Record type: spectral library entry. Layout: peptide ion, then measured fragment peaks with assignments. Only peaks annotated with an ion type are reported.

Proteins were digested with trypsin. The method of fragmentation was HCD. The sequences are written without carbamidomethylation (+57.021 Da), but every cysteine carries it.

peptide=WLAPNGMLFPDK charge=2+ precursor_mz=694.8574
104.05  3 "immonium M", 120.08  10 "immonium F",
129.10  8 "y1-H2O", 130.09  6 "y1-NH3",
141.10  6 "int(AP-CO)", 147.11  12 "y1",
159.09  43 "immonium W", 169.10  4 "int(AP)",
212.10  9 "int(PN)", 213.09  3 "int(PD)",
262.14  7 "y2", 269.12  11 "int(PNG)",
272.18  100 "a2", 300.17  52 "b2",
302.15  3 "int(GML)", 303.11  3 "int(NGM)",
341.18  5 "y3-H2O", 359.19  46 "y3",
371.21  13 "b3", 400.16  10 "int(PNGM)",
506.26  21 "y4", 509.76  11 "y9++",
513.25  9 "int(PNGML)", 545.27  4 "y10++",
619.34  8 "y5", 660.32  14 "int(PNGMLF)",
807.41  7 "y7", 921.45  9 "y8",
1001.48  3 "y9-NH3", 1018.50  36 "y9",
1089.54  26 "y10", 1202.62  3 "y11"
Probability correct: 0.99

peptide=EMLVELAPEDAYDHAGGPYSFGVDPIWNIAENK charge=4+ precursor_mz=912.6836
261.09  54 "b2", 261.16  22 "y2",
298.14  11 "int(APE)", 301.13  12 "int(WN)",
314.17  9 "int(ELA)", 342.13  16 "int(PED)",
342.20  18 "int(LVE)", 356.16  22 "b3-H2O",
372.19  14 "y3-H2O", 374.17  45 "b3",
390.20  14 "y3", 419.19  10 "int(FGVD)",
455.23  16 "b4-H2O", 461.24  49 "y4",
473.25  14 "b4", 511.27  22 "int(PIWN)",
542.79  41 "y9++", 574.32  20 "y5",
584.27  18 "b5-H2O", 602.29  20 "b5",
624.35  16 "int(PIWNI)", 688.36  52 "y6",
697.36  10 "b6-H2O", 715.37  15 "b6",
786.42  15 "b7", 874.44  75 "y7",
987.54  16 "y8", 1084.58  100 "y9",
1144.05  11 "y21++", 1199.61  50 "y10",
1355.70  17 "y12", 1356.71  18 "y12 iso1"
Probability correct: 0.99